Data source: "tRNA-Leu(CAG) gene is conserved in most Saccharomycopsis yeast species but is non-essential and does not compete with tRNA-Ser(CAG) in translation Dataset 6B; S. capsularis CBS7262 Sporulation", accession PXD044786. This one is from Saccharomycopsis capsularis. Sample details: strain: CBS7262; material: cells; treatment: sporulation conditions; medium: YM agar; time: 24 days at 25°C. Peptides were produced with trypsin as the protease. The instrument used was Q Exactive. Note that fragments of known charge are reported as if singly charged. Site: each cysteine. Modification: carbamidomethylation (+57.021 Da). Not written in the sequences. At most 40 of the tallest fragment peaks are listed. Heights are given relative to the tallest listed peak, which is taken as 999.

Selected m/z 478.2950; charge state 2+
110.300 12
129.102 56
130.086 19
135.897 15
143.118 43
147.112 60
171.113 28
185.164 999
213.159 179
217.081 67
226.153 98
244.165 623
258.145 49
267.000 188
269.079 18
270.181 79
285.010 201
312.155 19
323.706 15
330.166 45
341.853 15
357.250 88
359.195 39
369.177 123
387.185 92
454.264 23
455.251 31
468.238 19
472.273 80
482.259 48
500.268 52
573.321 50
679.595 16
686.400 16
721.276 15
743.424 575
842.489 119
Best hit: LGVLEISPK
Certainty: 0.98
Mods: none
Error: +0.5 ppm
Explained intensity: 30%
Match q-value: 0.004
Stretches of unproven order: E5-S7
Fragment ions: 244.165 y2, 842.489 y8, 226.153 y2-H2O, 270.181 b3, 147.112 y1, 129.102 y1-H2O, 573.321 y5, 330.166 EIS internal, 143.118 a2, 171.113 b2, 312.155 EIS-H2O internal, 130.086 y1-NH3, 686.400 y6